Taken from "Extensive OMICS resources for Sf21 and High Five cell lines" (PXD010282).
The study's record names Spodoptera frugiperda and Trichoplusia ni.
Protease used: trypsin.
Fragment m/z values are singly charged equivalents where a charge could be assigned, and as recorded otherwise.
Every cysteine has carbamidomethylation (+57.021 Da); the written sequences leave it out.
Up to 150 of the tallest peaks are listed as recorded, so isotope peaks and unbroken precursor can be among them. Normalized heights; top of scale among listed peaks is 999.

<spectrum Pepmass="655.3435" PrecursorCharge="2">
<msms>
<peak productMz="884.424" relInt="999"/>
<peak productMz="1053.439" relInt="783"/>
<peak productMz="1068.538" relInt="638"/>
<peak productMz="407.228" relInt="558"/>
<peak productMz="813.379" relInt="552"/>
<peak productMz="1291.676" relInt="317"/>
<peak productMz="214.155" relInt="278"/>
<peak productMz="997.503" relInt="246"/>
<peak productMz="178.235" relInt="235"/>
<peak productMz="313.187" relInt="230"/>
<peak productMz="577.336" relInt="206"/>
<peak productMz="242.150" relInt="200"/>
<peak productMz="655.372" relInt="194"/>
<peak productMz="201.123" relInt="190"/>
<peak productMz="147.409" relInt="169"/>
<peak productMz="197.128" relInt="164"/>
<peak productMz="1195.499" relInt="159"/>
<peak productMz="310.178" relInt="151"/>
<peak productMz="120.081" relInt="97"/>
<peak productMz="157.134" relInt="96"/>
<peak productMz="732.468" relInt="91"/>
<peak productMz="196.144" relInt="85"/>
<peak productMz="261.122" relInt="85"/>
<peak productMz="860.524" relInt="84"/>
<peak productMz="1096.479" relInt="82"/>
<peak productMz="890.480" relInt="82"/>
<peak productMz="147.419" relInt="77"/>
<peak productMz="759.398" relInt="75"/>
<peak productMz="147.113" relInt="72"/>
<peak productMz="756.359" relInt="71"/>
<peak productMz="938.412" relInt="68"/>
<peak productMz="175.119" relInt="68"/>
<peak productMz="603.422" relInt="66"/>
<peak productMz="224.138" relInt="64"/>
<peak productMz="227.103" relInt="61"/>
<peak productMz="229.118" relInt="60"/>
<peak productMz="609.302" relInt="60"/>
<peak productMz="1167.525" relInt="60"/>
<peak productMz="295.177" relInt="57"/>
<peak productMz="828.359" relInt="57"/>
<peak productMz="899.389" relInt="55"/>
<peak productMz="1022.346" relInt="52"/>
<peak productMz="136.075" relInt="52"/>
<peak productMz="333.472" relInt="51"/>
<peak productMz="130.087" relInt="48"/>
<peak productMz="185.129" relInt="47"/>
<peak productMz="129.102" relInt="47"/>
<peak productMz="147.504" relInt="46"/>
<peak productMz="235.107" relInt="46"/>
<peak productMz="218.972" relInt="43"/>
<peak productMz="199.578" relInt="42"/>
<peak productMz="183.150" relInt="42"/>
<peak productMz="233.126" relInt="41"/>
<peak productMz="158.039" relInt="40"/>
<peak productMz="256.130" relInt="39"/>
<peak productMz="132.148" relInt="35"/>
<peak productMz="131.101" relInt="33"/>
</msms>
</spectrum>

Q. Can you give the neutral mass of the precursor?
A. The expression (m/z − 1.00728) × 2 evaluates to 1308.672 Da.

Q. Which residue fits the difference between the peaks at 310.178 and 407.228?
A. Between the peaks lies a gap of 97.050, matching proline (P), for which the residue mass is 97.053.

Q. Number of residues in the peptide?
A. Residue count: 12.

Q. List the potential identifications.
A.
- QLAIAGFSDPYK | 0.99

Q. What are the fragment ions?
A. 120.081 is Imm-F; 129.102 is y1-H2O; 130.087 is y1-NH3; 136.075 is Imm-Y; 147.113 is y1; 157.134 is internal-LA-CO; 185.129 is internal-LA; 214.155 is a2; 224.138 is b2-H2O; 235.107 is internal-FS; 242.150 is b2; 261.122 is internal-PY; 295.177 is b3-H2O; 310.178 is y2; 313.187 is b3; 407.228 is y3; 756.359 is y6; 813.379 is y7; 884.424 is y8; 997.503 is y9; 1068.538 is y10